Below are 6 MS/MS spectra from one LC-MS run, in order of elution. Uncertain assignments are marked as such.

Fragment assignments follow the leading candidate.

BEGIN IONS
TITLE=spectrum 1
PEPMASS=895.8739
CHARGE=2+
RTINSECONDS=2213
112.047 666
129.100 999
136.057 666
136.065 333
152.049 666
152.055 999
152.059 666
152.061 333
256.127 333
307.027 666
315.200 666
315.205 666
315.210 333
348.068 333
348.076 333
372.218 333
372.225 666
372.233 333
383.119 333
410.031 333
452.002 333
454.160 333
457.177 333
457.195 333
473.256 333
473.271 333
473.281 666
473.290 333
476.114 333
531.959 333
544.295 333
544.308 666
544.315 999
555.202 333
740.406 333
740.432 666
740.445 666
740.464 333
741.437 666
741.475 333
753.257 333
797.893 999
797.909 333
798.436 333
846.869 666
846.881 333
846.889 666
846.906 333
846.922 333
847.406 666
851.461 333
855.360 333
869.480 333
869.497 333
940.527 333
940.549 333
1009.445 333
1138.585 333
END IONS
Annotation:
y3: 315.205
y4: 372.225
b5-H3PO4: 457.195
y5: 473.271
y6: 544.308
y8: 740.432
b7-H3PO4: 753.257
precursor-H3PO4(2+): 846.881
y9-H2O: 851.461
y9: 869.480
y10: 940.527
y12-H3PO4: 1138.585
Proposed peptides: {"S[Phospho]KGSDS[Phospho]EAEPVATGPAK": "50%", "S[Phospho]KGS[Phospho]DSEAEPVATGPAK": "35%", "SKGS[Phospho]DS[Phospho]EAEPVATGPAK": "15%"}
Precursor neutral mass: 1789.733 Da

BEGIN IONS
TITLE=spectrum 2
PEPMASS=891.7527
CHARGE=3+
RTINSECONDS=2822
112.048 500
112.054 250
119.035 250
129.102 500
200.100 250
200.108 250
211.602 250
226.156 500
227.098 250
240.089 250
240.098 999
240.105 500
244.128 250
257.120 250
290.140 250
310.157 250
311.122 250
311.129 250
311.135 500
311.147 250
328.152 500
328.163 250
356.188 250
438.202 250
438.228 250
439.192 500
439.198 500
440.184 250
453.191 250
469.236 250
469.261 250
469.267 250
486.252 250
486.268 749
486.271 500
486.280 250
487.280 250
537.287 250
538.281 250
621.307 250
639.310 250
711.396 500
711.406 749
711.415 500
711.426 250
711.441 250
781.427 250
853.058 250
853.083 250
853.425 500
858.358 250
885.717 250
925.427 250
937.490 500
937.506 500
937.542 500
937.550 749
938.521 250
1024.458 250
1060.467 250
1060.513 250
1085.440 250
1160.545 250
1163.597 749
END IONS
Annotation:
b2-NH3: 240.098
internal TAA: 244.128
b2: 257.120
b3-H2O: 310.157
b3-NH3: 311.135
b3: 328.163
b4-H2O: 438.202
b4-NH3: 439.192
y4-NH3: 469.236
y8(2+): 469.261
y4: 486.268
b5-H2O: 537.287
b6-NH3: 639.310
y6: 711.415
y8: 937.506
b10-H2O: 1024.458
y20-H3PO4(2+): 1060.513
y10: 1163.597
Proposed peptides: {"QQAQVTAAEDTAS[Phospho]EPEPEPKPVDR": "60%", "QQAQVTAAEDT[Phospho]ASEPEPEPKPVDR": "25%"}
Precursor neutral mass: 2672.236 Da

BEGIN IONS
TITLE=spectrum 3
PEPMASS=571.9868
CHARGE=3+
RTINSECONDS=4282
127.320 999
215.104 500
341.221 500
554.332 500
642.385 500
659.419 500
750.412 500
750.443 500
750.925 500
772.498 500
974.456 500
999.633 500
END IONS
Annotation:
b2: 215.104
internal INI: 341.221
y12(2+): 642.385
y6: 659.419
y14(2+): 750.412
y7: 772.498
y9: 999.633
Proposed peptides: {"VDSEGNINIIEAAIKK": "90%"}
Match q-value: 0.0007
Precursor neutral mass: 1712.939 Da

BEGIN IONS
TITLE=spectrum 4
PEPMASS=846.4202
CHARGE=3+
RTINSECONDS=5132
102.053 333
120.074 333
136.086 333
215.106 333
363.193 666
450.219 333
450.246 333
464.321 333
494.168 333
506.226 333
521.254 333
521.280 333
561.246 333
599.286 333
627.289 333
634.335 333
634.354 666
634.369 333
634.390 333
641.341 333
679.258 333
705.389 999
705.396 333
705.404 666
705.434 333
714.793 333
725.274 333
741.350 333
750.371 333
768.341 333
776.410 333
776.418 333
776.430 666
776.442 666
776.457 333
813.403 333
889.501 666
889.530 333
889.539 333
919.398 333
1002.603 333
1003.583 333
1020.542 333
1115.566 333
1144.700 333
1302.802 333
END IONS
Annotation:
y3: 363.193
b7-H3PO4: 627.289
y6: 634.354
y7: 705.389
b7: 725.274
y8: 776.430
y9: 889.501
y10: 1002.603
Proposed peptides: {"RASGDGT[Phospho]PGGAGGGGGTAALLAALASSTR": "60%", "RAS[Phospho]GDGTPGGAGGGGGTAALLAALASSTR": "30%"}
Precursor neutral mass: 2536.239 Da

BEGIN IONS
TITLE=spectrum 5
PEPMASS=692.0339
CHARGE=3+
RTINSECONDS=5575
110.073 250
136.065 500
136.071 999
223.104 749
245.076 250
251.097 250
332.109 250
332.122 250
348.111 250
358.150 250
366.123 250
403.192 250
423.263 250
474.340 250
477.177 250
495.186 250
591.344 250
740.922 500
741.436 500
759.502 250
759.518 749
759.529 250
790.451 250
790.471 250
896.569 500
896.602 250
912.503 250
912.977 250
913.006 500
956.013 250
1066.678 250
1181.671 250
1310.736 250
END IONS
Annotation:
imm H: 110.073
a2: 223.104
internal SDE: 332.109
b3: 366.123
y11(2+): 591.344
y14(2+): 740.922
y7: 759.502
y15(2+): 790.451
y8: 896.569
y17(2+): 912.503
y17(2+) isotope: 913.006
y18(2+): 956.013
y10: 1066.678
y11: 1181.671
y12: 1310.736
Proposed peptides: {"YSDEVGIEDAVHTALLTLK": "99%"}
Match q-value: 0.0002
Precursor neutral mass: 2073.080 Da

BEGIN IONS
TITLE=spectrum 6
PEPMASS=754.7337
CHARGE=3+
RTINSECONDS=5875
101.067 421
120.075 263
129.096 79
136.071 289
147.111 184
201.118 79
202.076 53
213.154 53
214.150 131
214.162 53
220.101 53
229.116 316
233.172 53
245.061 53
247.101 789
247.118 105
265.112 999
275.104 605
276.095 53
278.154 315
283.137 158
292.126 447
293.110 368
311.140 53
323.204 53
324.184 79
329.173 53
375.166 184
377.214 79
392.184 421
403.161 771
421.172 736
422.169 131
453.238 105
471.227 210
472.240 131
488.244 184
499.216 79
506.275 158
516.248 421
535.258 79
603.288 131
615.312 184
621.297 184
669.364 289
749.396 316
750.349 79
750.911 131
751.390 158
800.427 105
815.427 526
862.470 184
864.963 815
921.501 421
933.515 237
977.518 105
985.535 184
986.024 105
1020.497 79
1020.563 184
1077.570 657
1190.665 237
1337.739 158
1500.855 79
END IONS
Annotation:
y1: 147.111
b2-H2O: 275.104
y2: 278.154
b2: 293.110
internal YF: 311.140
internal VEY: 392.184
b3-H2O: 403.161
b3: 421.172
y4: 506.275
b4-H2O: 516.248
y5-H2O: 603.288
b5-H2O: 615.312
y5: 621.297
y12(2+): 669.364
y6: 749.396
y13(2+): 750.911
y14(2+): 815.427
y7: 862.470
y15(2+): 864.963
y16(2+): 921.501
y8: 933.515
y17(2+): 985.535
y9: 1020.563
y10: 1077.570
y11: 1190.665
y12: 1337.739
Proposed peptides: {"EYQIVEYFLGSALKDEVMK": "99%"}
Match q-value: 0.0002
Precursor neutral mass: 2261.179 Da

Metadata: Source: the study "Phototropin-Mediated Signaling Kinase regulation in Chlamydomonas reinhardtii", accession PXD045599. Organism of origin: Chlamydomonas reinhardtii. Enzymatic digestion was performed using trypsin. Tandem mass spectra were obtained on TripleTOF 5600.